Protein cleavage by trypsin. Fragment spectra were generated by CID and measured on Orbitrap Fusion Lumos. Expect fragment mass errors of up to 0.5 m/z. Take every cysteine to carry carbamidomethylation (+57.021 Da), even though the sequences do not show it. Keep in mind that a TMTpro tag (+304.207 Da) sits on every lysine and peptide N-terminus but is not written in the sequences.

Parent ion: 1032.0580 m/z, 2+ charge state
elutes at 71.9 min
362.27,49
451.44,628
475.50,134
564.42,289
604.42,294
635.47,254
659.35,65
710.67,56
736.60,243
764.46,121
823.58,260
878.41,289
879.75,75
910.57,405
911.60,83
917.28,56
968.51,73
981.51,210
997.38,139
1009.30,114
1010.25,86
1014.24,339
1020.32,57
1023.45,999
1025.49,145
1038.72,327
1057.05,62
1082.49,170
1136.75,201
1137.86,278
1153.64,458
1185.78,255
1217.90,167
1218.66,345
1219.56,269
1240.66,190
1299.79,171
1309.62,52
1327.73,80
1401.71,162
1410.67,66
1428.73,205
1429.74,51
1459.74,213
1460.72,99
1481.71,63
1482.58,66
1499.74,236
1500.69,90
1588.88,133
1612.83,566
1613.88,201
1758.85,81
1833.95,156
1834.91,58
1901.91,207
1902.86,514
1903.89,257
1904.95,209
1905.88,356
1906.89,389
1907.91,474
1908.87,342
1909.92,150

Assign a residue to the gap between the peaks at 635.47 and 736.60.
The spacing comes out at 101.13. That corresponds to threonine (T), residue mass 101.05.

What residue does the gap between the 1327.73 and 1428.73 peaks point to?
Delta = 101.00; match: threonine (T) (residue mass 101.05).

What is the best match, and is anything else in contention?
{"GLECNFGASSTALK": "firm"}

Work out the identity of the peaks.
{"362.27": "b1", "451.44": "y1", "475.50": "b2", "564.42": "y2", "604.42": "b3", "635.47": "y3", "736.60": "y4", "764.46": "b4", "823.58": "y5", "878.41": "b5", "910.57": "y6", "911.60": "y6+i", "981.51": "y7", "1023.45": "precursor-H2O^2", "1025.49": "b6", "1038.72": "y8", "1082.49": "b7", "1153.64": "b8", "1185.78": "y9", "1240.66": "b9", "1299.79": "y10", "1309.62": "b10-H2O", "1327.73": "b10", "1410.67": "b11-H2O", "1428.73": "b11", "1429.74": "b11+i", "1459.74": "y11", "1460.72": "y11+i", "1481.71": "b12-H2O", "1499.74": "b12", "1500.69": "b12+i", "1588.88": "y12", "1612.83": "b13", "1613.88": "b13+i"}